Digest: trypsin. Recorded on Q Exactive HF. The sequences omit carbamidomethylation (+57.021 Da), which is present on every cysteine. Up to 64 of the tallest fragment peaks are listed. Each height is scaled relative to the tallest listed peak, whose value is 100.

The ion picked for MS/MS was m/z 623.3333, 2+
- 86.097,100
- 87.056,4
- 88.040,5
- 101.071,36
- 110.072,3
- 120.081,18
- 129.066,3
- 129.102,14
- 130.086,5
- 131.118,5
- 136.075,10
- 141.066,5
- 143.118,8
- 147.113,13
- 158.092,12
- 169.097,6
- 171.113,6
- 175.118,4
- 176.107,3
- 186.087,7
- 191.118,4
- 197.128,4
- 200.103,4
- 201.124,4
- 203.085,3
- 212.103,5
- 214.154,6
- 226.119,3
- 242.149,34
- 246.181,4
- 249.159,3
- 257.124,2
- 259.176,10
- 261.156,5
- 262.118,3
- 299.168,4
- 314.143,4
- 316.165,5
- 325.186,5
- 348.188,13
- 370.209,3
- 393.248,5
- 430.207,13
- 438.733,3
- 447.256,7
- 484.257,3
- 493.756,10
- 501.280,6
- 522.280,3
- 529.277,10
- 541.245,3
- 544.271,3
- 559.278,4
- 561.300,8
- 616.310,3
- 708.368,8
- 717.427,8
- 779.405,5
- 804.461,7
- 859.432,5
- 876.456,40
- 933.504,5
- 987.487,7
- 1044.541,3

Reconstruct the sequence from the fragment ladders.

The precursor ion (m/z 623.3333, charge 2+) has a neutral mass of 1244.652 Da.

Starting from water plus a proton (19.018), the y series reads from the C-terminus:
y1 147.113: +128.095 = K
y2 261.156: +114.043 = N
y3 348.188: +87.032 = S
y4 447.256: +99.068 = V
y5 561.300: +114.044 = N
y6 708.368: +147.068 = F
y7 779.405: +71.037 = A
y8 876.456: +97.051 = P
Interval from the last y ion to the full peptide (MH+): 369.20 = a gap, not read here

b series, reading in from the N-terminus, initial value a proton (1.007):
b(n) 129.066: +128.059 = a gap that fits Q, or A + G (order open)
b(n) 242.149: +113.083 = L/I
b(n) 370.209: +128.060 = Q

Together the steps give {128.059}LQPAFNVSNK, with each open stretch written as its mass. Mass does not tell L from I, so L stands for either.

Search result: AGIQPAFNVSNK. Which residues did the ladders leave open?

128.059 = AG (calculated 128.059)
Its calculated mass is 1244.651 Da, and the precursor gives 1244.652.

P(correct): 0.99
Explained peaks:
L/I immonium: 86.097
y(8): 876.456
a(2): 101.071
b(3): 242.149
F immonium: 120.081
y(1)-H2O: 129.102
PAFN internal: 430.207
y(3): 348.188
y(1): 147.113
PAFNV internal: 529.277
y(9)-H2O++: 493.756
y(5): 561.300
GI-CO internal: 143.118
y(6): 708.368
y(4): 447.256
y(9)-NH3: 987.487
a(3): 214.154
PA internal: 169.097
GI internal: 171.113
y(2): 261.156
y(1)-NH3: 130.086
y(7): 779.405
PAF internal: 316.165
y(8)-NH3: 859.432
N immonium: 87.056
GIQ internal: 299.168
b(4): 370.209
PAFNVS internal: 616.310
y(8)++: 438.733
FN internal: 262.118
QP internal: 226.119
y(5)-NH3: 544.271
b(2): 129.066